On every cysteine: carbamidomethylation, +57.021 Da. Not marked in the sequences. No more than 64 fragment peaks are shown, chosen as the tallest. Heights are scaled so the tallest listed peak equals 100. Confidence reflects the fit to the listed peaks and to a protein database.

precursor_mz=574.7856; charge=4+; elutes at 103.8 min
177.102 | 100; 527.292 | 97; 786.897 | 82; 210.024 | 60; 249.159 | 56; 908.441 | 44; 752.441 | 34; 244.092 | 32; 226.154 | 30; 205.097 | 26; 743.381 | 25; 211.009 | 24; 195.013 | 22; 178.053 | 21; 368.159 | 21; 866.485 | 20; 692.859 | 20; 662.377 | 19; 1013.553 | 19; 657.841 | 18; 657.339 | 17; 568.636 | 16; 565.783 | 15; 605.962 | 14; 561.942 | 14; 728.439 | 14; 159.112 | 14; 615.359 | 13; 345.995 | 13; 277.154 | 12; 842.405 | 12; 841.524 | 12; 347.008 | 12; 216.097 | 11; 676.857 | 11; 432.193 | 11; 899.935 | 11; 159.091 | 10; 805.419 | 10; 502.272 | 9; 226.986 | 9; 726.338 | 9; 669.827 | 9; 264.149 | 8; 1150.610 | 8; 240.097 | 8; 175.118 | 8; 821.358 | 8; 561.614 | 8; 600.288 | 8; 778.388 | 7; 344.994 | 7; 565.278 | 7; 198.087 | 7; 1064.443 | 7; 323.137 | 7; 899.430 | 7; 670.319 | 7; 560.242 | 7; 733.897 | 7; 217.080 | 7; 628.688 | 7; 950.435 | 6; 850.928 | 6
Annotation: 175.12 is y1+ +R, 527.29 is y5+, 264.15 is y5++, 752.44 is y7+ +PK, 866.49 is y8+ +N, 1013.55 is y9+ +F, 1150.61 is y10+ +H, 657.34 is y11++ +Y, 692.86 is y12++ +A, 743.38 is y13++ +T, 786.90 is y14++ +S, 850.93 is y15++ +Q, 908.44 is y16++ +N[Deamidated], 605.96 is y16+++, 205.10 is b2+ +GF, 368.16 is b3+ +Y, 778.39 is y14-NH3++, 842.41 is y15-NH3++, 899.43 is y16-H2O++, 899.94 is y16-NH3++, 177.10 is a2+, 198.09 is internal-QS-H2O, 216.10 is internal-QS, 226.15 is internal-PK, 244.09 is internal-N[Deamidated]Q, 249.16 is internal-YL-CO, 277.15 is internal-YL, 657.84 is y11++ 13C
Suggested sequence: GFYLN[Deamidated]QSTAYHFNPKPASPR
Estimated probability: 95%
Monoisotopic mass: 2295.1073 Da
Precursor mass error: +2.6 ppm
Matched intensity: 63%
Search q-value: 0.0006
Measured neutral mass: 2295.113 Da

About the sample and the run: Species in the dataset: Homo sapiens and Mus musculus. Cleavage enzyme: trypsin. Mass spectrometer: Q Exactive.